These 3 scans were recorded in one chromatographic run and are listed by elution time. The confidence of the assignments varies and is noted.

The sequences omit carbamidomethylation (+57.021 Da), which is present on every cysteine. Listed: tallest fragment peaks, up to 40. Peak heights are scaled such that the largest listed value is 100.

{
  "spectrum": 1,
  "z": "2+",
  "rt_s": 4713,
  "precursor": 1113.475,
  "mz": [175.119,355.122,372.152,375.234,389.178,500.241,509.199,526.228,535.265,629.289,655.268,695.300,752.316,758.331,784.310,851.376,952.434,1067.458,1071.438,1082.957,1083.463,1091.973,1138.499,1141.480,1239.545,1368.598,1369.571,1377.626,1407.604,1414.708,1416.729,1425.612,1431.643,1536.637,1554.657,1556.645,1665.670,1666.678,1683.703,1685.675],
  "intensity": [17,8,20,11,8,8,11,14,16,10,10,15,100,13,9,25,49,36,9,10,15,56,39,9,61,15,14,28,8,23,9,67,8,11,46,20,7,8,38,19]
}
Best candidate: [+43.0058]-AGNEKEEGETADTVGCCSLR 80%; alternatively AGNEK[+43.0058]EEGETADTVGCCSLR 20%
Localization is not certain.
Peak assignments (best match): 175.119: y1 | 375.234: y3 | 526.228: b5-NH3 | 535.265: y4 | 655.268: b6-NH3 | 695.300: y5 | 752.316: y6 | 784.310: b7-NH3 | 851.376: y7 | 952.434: y8 | 1067.458: y9 | 1071.438: b10-NH3 | 1138.499: y10 | 1141.480: b11-H2O | 1239.545: y11 | 1368.598: y12 | 1407.604: y13-H2O | 1425.612: y13 | 1536.637: y14-H2O | 1554.657: y14 | 1665.670: y15-H2O | 1666.678: y15-NH3 | 1683.703: y15

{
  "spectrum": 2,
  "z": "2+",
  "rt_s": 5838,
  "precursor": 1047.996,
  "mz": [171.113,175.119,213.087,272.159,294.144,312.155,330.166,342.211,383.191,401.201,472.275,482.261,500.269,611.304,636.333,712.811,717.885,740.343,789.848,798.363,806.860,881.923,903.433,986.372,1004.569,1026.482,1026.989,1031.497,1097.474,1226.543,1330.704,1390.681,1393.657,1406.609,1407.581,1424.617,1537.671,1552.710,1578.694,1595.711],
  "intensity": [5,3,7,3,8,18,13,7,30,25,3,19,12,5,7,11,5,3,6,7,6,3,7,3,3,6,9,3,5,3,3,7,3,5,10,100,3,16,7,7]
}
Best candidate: ETVAVK[+43.0058]PTENNEEEFTSK 90%
Peak assignments: 171.113: internal VA | 213.087: b2-H2O | 272.159: internal TVA | 312.155: b3-H2O | 330.166: b3 | 342.211: internal AVK[+43.0058] | 383.191: b4-H2O | 401.201: b4 | 472.275: a5 | 482.261: y4 | 500.269: b5 | 611.304: y5 | 712.811: y12++ | 740.343: y6 | 789.848: y13-NH3++ | 798.363: y13++ | 1097.474: y9 | 1406.609: y12-H2O | 1407.581: y12-NH3 | 1424.617: y12 | 1578.694: y13-NH3 | 1595.711: y13

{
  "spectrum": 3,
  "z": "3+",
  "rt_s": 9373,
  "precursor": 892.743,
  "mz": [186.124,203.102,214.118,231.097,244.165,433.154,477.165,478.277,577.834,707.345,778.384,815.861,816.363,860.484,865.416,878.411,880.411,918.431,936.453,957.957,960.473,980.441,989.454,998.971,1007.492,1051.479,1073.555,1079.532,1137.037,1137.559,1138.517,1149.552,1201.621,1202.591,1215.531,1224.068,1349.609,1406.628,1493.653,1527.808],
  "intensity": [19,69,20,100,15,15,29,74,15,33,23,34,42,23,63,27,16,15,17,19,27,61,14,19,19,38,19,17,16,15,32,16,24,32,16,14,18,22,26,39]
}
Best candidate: TEMDWVLK[+43.0058]HSGPNSADSANDGFVR 99%
Peak assignments: 203.102: a2 | 231.097: b2 | 433.154: internal MDW | 477.165: b4 | 478.277: y4 | 707.345: y6 | 778.384: y7 | 815.861: y16++ | 816.363: y16++ iso1 | 865.416: y8 | 957.957: y18++ | 980.441: y9 | 998.971: y19-NH3++ | 1007.492: y19++ | 1051.479: y10 | 1138.517: y11 | 1349.609: y13 | 1406.628: y14 | 1493.653: y15

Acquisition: The origin of the sample is Homo sapiens. The sample: strain: LoVo. Cleaved with trypsin. Fragmented using HCD.